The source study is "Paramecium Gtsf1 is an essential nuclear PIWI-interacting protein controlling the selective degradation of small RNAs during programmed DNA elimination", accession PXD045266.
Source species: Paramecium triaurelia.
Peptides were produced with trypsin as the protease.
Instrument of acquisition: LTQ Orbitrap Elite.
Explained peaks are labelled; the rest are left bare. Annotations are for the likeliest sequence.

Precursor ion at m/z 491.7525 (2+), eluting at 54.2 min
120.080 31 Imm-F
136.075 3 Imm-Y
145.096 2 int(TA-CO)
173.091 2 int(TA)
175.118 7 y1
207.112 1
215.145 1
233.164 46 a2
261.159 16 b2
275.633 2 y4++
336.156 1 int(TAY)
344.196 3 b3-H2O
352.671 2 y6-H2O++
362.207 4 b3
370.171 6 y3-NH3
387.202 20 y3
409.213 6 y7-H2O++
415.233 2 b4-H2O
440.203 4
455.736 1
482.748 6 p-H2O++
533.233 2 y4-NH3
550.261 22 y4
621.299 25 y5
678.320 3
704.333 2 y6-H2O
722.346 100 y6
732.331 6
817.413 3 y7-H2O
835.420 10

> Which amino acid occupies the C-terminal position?
Residue: arginine (R).

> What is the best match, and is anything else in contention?
FLTAYPDR
Posterior probability: 99%

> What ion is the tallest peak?
You are looking at y6 at m/z 722.346, which corresponds to the last 6 residues (TAYPDR), charge 1+.

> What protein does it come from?
Uncharacterized protein (POCTA_138.1.T0090058, A0A8S1SCR8, Paramecium octaurelia), residues 760 to 767 (shared; other genes: 1).

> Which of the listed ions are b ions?
b2 and b3.